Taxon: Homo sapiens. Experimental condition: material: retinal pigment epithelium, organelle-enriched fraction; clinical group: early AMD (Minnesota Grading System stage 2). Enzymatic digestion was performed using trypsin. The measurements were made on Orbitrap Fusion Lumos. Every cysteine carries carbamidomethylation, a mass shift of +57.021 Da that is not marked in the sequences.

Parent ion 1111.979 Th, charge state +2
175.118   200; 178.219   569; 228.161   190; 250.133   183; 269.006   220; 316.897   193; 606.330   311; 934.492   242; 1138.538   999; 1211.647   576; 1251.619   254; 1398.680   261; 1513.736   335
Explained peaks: y9 = 1138.538, y12 = 1513.736, y11 = 1398.680, y10 = 1251.619, y1 = 175.118
Rank 1: GFSCEEDFIYENVESELR
P(correct): 90%
Modified residues: only the fixed ones; Source protein: Anoctamin-8 (ANO8, Q9HCE9); Protein positions: 141-158; Taxon: Homo sapiens; Measured neutral mass: 2221.943 Da; Order not shown by the fragments: G1-E6, Y10-L17